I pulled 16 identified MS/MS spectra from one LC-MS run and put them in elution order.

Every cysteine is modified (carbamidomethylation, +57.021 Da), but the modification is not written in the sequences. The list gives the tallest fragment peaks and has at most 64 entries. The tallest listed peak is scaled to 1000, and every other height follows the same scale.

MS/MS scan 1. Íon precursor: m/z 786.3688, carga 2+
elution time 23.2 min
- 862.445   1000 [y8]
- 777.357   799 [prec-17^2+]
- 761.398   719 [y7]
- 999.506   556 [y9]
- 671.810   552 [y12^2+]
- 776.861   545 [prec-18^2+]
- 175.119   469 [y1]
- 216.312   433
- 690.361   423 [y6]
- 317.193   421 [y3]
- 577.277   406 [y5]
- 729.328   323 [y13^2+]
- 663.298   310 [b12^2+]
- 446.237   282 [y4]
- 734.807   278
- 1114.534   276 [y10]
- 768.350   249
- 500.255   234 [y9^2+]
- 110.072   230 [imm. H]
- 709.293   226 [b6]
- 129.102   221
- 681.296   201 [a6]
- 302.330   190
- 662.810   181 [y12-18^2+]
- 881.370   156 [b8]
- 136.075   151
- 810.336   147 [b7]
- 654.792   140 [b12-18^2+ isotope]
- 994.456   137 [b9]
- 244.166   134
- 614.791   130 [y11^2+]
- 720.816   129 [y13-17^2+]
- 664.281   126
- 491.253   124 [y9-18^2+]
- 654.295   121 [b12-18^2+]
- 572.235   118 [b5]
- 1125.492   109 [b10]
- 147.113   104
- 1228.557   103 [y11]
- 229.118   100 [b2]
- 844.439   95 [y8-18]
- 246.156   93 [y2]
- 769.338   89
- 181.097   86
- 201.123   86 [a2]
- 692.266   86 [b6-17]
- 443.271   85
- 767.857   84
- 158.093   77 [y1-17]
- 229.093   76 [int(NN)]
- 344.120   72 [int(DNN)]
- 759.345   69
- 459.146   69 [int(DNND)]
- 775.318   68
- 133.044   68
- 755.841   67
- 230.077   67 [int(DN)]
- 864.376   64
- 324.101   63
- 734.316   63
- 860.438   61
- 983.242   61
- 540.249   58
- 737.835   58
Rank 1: LDNNDHTALMEAAR with an M+1 precursor
Posterior probability: 0.99

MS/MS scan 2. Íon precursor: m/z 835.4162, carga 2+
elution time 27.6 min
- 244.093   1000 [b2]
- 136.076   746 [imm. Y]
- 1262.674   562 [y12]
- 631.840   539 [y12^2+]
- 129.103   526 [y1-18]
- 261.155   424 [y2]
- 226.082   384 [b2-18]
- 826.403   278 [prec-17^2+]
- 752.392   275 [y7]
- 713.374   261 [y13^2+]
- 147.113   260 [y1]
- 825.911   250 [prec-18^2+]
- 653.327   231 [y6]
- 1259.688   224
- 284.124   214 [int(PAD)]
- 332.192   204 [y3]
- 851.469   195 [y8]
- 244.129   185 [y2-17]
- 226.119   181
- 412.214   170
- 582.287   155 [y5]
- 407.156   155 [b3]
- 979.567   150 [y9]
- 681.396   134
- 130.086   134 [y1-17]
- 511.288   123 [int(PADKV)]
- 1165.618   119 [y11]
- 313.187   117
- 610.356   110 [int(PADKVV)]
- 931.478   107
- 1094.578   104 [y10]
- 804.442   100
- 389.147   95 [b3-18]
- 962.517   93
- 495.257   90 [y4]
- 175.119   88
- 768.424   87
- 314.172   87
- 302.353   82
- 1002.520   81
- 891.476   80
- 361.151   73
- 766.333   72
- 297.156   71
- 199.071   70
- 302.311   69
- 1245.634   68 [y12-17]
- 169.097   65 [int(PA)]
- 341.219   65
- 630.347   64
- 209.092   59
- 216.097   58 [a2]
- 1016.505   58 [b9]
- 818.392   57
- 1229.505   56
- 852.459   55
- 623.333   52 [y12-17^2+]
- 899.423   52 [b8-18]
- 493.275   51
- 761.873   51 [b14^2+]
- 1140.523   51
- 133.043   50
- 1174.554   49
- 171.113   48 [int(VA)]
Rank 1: ENYPADKVVASYANK with an M+1 precursor
Posterior probability: 0.99

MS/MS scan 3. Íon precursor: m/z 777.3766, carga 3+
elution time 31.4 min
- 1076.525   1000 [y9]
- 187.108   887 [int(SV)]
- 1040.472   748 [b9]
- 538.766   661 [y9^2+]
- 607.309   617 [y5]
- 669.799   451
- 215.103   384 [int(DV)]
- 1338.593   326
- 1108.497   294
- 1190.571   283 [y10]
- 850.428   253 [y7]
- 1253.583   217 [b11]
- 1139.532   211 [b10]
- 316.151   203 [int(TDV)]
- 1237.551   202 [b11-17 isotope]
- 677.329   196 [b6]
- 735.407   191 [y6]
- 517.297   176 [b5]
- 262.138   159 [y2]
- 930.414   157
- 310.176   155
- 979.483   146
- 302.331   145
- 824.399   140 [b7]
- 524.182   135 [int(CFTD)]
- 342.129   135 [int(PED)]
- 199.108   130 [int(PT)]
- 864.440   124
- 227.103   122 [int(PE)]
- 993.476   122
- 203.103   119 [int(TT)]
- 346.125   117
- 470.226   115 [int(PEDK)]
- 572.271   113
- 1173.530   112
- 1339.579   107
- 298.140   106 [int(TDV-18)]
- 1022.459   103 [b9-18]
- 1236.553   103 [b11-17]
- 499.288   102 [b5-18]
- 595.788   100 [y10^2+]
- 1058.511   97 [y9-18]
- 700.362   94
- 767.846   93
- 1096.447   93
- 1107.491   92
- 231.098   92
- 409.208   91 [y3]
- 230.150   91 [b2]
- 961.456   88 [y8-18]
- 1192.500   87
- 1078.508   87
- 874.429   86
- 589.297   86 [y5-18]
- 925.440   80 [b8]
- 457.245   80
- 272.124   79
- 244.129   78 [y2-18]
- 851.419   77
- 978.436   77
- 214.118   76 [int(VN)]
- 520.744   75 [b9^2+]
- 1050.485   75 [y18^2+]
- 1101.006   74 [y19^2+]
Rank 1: KTTSVCFTDVNPEDKPTFDK with an M+1 precursor
Posterior probability: 0.99

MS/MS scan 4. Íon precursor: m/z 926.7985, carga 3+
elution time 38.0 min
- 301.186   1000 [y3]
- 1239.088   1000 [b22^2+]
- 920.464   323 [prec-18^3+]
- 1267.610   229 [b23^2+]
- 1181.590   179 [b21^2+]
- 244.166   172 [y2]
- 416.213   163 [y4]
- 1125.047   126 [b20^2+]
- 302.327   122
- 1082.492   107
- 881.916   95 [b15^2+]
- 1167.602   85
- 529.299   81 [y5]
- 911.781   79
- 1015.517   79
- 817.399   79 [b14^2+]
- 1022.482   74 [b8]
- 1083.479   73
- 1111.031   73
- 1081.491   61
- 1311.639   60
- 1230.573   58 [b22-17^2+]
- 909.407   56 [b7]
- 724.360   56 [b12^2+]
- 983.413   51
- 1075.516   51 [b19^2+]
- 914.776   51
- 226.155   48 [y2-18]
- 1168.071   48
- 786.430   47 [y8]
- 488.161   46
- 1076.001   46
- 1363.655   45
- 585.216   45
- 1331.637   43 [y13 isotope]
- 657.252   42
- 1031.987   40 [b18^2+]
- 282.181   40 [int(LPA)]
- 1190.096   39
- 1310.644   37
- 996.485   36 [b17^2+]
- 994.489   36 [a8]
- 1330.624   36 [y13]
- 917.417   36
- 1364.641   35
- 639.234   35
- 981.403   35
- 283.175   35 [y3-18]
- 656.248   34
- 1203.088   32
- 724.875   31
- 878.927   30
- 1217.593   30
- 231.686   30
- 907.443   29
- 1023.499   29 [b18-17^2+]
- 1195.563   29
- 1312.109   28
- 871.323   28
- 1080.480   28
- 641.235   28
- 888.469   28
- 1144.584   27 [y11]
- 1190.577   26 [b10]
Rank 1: RSIFMNCLPATRGEEQTASVIDGPK with an M+1 precursor
Posterior probability: 0.99

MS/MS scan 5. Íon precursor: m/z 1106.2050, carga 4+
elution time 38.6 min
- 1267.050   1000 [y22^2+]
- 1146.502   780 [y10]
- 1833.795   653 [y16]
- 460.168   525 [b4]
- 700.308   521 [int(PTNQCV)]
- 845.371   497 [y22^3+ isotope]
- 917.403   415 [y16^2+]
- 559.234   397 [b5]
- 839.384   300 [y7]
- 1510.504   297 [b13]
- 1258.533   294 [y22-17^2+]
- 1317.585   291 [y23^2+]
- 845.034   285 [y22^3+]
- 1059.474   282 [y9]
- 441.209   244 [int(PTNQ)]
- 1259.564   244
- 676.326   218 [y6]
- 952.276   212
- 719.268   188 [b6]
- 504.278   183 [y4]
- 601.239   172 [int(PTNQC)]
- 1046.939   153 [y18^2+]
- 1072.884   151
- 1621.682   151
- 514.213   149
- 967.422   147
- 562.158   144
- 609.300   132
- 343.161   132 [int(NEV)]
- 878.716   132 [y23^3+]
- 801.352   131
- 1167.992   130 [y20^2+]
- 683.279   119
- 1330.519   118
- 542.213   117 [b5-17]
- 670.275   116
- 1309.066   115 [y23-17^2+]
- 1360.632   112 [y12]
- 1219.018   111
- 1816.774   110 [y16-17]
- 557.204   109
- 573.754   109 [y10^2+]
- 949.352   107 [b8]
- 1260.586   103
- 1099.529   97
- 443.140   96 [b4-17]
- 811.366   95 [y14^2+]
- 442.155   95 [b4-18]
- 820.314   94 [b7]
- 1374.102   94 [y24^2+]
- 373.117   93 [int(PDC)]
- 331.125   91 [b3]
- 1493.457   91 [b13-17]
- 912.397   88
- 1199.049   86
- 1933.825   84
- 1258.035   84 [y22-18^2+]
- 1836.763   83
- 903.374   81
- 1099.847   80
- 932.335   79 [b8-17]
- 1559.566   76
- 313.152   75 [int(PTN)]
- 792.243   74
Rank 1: TDNEVCTECNDGDYLTPTNQCVPDCTTISGYYGDNDKK with an M+2 precursor
Posterior probability: 0.98

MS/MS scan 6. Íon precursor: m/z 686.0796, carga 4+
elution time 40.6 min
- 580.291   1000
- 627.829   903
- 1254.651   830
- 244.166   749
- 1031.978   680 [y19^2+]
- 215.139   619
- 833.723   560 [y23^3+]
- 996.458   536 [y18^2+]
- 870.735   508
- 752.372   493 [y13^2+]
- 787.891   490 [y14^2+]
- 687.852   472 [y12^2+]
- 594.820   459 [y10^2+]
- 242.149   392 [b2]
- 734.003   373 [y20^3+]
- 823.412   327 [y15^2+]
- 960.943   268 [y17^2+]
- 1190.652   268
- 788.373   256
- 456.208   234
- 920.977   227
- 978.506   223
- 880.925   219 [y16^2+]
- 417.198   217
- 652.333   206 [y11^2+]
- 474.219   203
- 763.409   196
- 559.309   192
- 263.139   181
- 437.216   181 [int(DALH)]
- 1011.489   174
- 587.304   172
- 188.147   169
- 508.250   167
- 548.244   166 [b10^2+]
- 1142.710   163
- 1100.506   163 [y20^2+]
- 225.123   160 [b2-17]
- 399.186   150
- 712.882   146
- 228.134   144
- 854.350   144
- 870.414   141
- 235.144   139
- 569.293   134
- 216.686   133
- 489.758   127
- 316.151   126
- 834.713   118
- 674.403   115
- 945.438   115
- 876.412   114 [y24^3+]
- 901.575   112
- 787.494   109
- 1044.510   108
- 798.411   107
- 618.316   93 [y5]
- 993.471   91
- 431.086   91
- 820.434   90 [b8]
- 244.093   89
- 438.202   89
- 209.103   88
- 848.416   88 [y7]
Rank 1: LQDALHAACDAAEADALRTENESLR with an M+1 precursor
Posterior probability: 0.99

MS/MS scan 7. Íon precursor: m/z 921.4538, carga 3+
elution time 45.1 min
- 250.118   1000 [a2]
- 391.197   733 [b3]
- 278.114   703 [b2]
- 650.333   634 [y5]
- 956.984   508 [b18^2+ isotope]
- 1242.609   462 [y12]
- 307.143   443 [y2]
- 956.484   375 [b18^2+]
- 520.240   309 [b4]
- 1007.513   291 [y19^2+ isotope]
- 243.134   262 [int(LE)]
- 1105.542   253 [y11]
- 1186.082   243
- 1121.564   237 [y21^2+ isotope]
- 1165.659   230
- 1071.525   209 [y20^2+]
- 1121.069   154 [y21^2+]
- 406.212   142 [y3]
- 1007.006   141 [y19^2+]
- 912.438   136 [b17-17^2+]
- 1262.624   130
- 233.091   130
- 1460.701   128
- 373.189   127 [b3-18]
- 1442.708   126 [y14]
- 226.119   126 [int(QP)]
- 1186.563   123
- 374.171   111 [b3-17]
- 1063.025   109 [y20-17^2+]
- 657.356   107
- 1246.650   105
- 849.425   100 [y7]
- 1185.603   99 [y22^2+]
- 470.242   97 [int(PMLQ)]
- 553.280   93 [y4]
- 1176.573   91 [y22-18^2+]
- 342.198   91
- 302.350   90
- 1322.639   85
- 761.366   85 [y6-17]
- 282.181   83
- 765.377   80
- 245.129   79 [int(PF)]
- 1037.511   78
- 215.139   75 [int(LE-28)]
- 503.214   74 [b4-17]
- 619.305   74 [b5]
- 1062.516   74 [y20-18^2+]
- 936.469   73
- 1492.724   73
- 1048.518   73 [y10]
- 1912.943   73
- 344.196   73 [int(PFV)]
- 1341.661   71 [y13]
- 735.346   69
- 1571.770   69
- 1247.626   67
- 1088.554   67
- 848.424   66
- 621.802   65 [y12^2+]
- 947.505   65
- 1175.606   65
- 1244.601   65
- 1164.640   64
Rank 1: NYLEVETPMLQTVHGGAAAQPFVCK with an M+2 precursor
Posterior probability: 0.98

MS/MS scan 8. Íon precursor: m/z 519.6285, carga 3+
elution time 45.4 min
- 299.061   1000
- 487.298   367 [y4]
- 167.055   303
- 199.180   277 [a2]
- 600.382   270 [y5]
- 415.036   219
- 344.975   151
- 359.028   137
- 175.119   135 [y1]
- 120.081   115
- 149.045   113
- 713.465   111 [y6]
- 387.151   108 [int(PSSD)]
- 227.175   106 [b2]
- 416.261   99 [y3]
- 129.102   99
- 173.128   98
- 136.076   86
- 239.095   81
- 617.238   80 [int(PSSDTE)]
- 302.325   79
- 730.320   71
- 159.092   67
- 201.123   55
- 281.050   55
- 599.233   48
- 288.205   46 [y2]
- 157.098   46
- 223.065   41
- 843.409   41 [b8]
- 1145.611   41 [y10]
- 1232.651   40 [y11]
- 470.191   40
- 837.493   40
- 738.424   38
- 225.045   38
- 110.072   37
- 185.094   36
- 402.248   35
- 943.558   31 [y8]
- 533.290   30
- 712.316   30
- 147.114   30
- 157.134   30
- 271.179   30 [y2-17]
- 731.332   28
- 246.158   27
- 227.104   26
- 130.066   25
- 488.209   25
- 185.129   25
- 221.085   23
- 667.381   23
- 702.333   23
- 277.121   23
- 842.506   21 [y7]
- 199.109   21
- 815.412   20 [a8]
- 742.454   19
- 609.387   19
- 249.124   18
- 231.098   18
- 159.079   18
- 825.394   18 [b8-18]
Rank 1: ILPSSDTELLAQLR with an M+1 precursor
Posterior probability: 0.99

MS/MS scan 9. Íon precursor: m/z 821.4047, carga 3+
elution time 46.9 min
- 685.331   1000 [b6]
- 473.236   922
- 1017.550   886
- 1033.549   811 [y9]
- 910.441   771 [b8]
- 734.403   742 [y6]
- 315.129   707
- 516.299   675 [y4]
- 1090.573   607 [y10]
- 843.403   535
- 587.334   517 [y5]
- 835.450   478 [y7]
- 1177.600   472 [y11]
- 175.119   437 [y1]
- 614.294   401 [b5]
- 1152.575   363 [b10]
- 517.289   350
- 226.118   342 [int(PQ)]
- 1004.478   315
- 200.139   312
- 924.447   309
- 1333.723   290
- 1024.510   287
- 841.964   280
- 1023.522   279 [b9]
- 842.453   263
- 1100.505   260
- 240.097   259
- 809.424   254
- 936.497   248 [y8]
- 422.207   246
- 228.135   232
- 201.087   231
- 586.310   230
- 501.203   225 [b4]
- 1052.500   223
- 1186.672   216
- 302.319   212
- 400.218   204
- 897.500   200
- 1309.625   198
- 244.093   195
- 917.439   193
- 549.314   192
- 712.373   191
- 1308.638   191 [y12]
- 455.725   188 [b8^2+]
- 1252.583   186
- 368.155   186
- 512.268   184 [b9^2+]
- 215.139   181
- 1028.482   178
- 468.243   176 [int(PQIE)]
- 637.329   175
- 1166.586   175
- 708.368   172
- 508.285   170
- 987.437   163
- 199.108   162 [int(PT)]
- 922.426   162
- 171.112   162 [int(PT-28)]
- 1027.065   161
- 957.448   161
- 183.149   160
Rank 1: AYEHIAPQIEMSGPTTFAPMIR with an M+2 precursor
Posterior probability: 0.99

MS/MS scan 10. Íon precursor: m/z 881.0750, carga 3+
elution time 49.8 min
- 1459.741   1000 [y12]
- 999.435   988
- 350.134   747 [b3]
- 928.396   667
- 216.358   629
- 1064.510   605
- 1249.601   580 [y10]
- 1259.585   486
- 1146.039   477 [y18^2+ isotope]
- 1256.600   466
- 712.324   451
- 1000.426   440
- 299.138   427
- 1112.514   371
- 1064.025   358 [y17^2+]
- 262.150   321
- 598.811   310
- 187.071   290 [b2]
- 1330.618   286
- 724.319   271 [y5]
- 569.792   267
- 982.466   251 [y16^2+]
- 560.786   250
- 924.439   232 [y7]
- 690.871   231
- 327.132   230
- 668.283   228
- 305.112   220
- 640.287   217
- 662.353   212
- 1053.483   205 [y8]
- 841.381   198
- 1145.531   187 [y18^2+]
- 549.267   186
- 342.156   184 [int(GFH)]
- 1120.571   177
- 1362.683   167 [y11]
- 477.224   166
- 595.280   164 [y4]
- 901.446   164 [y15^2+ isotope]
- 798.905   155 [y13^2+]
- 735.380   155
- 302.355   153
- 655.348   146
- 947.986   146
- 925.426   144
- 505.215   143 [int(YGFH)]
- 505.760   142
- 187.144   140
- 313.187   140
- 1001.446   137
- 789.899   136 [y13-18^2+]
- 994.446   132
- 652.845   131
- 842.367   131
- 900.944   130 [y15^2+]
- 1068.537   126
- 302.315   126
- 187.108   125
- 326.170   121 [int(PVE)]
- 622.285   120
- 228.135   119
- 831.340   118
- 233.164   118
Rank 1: DAYYYYGFHPLPVESIEEQYR with an M+2 precursor
Posterior probability: 0.99

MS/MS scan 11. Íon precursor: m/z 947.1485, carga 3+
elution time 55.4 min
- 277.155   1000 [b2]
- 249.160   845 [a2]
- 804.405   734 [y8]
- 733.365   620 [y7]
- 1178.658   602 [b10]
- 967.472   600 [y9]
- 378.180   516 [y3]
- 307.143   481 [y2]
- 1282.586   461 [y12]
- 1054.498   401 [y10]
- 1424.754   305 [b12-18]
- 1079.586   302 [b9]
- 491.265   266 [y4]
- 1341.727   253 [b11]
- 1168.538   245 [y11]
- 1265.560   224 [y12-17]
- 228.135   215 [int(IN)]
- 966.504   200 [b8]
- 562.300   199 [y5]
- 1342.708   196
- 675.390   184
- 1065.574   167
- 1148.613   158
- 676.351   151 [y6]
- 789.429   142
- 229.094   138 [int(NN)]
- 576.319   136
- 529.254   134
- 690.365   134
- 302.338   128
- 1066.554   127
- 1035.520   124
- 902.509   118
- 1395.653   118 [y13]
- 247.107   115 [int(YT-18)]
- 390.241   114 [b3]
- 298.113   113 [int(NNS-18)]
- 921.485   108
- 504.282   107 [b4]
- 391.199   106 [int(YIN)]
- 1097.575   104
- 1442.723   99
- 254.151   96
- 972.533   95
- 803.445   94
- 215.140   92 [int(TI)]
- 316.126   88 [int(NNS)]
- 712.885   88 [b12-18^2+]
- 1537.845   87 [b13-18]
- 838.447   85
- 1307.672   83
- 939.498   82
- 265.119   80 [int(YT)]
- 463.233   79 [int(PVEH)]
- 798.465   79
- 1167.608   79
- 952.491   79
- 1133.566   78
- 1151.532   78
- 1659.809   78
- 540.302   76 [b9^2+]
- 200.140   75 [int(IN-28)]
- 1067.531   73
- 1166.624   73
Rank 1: IYINPVEHLVYTINNSYAGNALACK with an M+2 precursor
Posterior probability: 0.99

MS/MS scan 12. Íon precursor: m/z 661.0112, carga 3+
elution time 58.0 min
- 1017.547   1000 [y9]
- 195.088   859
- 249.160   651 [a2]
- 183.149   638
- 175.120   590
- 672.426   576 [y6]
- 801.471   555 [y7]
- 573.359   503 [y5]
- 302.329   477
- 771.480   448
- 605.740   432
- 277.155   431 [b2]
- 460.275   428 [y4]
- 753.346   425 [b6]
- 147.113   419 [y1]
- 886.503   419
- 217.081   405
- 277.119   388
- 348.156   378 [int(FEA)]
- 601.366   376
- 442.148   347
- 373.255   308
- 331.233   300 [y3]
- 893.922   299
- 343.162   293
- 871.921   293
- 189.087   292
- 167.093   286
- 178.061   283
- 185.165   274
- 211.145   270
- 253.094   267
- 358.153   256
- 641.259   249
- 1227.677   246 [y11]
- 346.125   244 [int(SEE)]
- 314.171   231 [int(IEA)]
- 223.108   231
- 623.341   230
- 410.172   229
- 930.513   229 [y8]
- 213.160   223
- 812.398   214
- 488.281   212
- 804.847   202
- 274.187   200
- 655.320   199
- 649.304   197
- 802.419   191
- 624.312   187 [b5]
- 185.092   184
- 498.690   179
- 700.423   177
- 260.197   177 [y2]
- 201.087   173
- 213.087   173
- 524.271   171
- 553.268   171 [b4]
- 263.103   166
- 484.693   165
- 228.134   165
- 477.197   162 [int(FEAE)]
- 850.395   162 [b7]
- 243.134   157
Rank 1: LYFEAEPISEEVIEAIK with an M+1 precursor
Posterior probability: 0.99

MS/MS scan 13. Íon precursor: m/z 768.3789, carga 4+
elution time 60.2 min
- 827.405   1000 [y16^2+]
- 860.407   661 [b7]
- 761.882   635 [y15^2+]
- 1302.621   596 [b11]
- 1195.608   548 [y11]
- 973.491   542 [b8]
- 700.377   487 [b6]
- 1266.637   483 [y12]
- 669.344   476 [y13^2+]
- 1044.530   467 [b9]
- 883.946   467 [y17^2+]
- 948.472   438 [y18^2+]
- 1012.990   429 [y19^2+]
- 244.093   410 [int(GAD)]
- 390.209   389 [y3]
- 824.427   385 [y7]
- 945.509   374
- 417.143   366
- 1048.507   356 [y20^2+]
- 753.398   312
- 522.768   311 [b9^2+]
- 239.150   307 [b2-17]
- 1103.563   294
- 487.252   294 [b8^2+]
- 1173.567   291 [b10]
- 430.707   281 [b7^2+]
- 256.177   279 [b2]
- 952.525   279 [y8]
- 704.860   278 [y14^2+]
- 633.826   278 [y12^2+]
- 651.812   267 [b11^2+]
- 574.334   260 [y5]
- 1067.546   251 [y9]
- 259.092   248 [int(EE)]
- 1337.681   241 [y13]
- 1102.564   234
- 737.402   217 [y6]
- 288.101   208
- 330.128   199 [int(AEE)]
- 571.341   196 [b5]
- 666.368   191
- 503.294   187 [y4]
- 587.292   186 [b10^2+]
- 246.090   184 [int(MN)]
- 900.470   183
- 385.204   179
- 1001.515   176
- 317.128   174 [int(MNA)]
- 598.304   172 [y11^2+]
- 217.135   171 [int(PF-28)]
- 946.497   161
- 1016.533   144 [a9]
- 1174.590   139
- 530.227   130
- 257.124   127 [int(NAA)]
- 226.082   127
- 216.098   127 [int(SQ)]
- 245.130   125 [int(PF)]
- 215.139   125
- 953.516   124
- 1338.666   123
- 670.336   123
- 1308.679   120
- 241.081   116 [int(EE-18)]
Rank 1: VRPFAECLAEEIMNAAAGADKSYAISQR with an M+2 precursor
Posterior probability: 0.99

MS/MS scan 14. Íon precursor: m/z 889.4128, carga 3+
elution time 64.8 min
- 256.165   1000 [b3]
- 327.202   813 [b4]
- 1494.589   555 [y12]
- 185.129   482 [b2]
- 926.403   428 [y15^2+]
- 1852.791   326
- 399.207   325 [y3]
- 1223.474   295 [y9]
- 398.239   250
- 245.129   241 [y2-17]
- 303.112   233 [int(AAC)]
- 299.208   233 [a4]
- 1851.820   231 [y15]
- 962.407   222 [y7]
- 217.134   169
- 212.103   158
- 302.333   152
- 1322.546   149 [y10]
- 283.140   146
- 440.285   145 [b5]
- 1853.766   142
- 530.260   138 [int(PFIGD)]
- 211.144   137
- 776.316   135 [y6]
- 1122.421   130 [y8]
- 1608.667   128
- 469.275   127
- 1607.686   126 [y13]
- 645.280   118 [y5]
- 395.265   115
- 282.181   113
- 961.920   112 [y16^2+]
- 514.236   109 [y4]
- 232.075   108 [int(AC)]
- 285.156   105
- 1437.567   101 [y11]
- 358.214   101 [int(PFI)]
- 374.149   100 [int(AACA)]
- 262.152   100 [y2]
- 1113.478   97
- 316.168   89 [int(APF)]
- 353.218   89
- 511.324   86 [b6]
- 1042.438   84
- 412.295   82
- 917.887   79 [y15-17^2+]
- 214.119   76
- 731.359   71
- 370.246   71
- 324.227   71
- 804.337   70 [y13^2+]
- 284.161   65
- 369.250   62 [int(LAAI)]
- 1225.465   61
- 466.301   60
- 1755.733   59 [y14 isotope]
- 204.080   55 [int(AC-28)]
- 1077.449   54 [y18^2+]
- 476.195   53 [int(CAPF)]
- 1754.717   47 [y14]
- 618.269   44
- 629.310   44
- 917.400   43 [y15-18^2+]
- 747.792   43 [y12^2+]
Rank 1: ALAAIAACAPFIGDVTCWMMDHSR with an M+2 precursor
Posterior probability: 0.99

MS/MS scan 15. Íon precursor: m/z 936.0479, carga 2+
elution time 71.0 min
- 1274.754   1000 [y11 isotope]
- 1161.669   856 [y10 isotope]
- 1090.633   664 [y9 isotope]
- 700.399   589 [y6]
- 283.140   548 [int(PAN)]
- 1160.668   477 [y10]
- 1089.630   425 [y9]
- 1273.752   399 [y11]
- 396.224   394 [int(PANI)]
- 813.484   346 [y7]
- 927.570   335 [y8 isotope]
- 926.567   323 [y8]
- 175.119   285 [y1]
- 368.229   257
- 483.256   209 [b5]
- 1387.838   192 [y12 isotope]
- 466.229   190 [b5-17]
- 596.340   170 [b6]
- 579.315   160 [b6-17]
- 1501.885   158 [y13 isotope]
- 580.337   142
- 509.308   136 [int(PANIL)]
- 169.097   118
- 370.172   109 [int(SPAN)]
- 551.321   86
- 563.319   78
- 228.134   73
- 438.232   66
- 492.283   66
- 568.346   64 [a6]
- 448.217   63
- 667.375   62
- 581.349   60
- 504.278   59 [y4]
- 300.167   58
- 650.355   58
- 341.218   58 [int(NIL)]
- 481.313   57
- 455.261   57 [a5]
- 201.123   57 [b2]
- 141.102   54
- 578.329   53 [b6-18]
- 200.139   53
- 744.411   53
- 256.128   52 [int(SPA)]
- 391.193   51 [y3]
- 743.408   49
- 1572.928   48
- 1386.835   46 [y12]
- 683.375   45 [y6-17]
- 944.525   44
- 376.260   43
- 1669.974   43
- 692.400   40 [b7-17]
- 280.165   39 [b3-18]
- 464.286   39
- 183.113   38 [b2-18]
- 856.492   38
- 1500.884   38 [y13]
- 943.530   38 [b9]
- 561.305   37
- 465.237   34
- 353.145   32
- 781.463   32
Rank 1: ISPANILAYLLPVLTDR with an M+2 precursor
Posterior probability: 0.99

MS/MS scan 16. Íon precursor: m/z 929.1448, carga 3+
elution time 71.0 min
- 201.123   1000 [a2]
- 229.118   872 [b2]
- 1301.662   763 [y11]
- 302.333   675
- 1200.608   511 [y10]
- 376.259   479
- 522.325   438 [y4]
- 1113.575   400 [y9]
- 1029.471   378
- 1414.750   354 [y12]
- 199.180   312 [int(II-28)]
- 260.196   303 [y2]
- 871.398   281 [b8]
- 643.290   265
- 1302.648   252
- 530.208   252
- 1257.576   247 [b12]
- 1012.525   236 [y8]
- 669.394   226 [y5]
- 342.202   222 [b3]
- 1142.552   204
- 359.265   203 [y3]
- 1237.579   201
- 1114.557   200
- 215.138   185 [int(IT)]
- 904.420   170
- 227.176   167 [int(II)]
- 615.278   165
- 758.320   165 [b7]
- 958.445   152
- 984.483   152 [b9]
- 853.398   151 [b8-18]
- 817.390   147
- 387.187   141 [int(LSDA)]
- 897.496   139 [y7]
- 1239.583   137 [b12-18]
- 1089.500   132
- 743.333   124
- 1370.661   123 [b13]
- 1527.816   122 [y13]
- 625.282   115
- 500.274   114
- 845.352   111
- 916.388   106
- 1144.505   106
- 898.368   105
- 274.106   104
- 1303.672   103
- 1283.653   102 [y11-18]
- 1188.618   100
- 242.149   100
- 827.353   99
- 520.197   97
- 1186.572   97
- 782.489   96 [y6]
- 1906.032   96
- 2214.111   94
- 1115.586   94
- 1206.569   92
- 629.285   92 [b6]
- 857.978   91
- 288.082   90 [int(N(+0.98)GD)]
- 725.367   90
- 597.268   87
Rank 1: DIIN(+0.98)GDELLSDAIITSTDDLFYVIK with an M+1 precursor
Posterior probability: 0.90

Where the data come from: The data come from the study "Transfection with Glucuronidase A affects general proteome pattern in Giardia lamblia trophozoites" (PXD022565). The biological material was derived from Giardia duodenalis assemblage B. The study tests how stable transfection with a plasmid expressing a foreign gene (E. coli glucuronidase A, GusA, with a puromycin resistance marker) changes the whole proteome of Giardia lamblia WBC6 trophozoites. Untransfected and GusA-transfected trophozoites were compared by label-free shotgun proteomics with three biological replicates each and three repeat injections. Protease: trypsin. Instrument used: Q Exactive HF. Fragmentation used: HCD.